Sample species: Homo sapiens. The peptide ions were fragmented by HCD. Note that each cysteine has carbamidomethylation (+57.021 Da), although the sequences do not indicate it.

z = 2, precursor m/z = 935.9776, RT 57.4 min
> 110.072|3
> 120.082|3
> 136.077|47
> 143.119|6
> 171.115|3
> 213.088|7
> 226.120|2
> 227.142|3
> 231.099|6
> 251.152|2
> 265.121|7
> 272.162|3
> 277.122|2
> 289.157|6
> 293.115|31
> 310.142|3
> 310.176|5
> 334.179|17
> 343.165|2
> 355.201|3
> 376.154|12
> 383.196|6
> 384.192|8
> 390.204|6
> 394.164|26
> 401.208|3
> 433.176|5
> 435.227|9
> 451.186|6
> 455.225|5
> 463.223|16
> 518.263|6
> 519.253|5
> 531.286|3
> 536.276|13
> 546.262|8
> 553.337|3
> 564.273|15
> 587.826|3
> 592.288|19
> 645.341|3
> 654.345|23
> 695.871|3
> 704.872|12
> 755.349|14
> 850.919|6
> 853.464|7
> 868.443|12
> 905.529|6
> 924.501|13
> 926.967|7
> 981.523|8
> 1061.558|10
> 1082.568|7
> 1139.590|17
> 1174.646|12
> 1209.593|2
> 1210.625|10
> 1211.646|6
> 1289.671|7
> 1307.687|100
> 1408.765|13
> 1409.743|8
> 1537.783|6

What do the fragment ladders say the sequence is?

The precursor is at m/z 935.9776, its charge is 2+, and its neutral mass is 1869.941 Da.

The y series is read from the C-terminus and starts from water plus a proton (19.018):
y(n) 384.192: +365.174 = unidentified residues
y(n) 455.225: +71.033 = A
y(n) 592.288: +137.063 = H
y(n) 755.349: +163.061 = Y
y(n) 868.443: +113.094 = L/I
y(n) 981.523: +113.080 = L/I
y(n) 1082.568: +101.045 = T
y(n) 1139.590: +57.022 = G
y(n) 1210.625: +71.035 = A
y(n) 1307.687: +97.062 = P
y(n) 1537.783: +230.096 = possibly E + T, or M + V
Gap between the last y ion and the whole peptide (MH+): 333.16 = possibly F + W

b-ion ladder, read starting at the N-terminus, from a single proton (1.007):
b2 171.115: +170.108 = possibly A + V, or G + L/I
b3 334.179: +163.064 = Y
b4 463.223: +129.044 = E
b5 564.273: +101.050 = T

What the steps support is [gap 170.108]YETPAGTLLYHA[gap 365.174]; they leave the rest open. Mass does not tell L from I, so L stands for either.

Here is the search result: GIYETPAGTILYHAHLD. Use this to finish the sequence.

Gap 170.108 -> GI (170.106)
Gap 365.174 -> HLD (365.170)
Calculated mass 1869.926 Da; observed 1869.941 Da.

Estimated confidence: very strong, 99%
Interpreted peaks: imm(H) (110.072) | imm(Y) (136.077) | a(2) (143.119) | b(2) (171.115) | internal-ET-H2O (213.088) | internal-PAG (226.120) | internal-ET (231.099) | internal-HL (251.152) | internal-YE-CO (265.121) | internal-GTI (272.162) | internal-YE (293.115) | b(3) (334.179) | internal-YET-H2O (376.154) | y(3) (384.192) | internal-YET (394.164) | a(4) (435.227) | y(4) (455.225) | b(4) (463.223) | a(5) (536.276) | b(5)-H2O (546.262) | internal-PAGTIL (553.337) | b(5) (564.273) | y(5) (592.288) | y(12)-H2O^2+ (645.341) | y(12)^2+ (654.345) | y(13)-H2O^2+ (695.871) | y(13)^2+ (704.872) | y(6) (755.349) | y(15)^2+ (850.919) | y(7) (868.443) | precursor-H2O^2+ (926.967) | y(8) (981.523) | y(9) (1082.568) | y(10) (1139.590) | y(11) (1210.625) | y(12)-H2O (1289.671) | y(12) (1307.687) | y(14) (1537.783)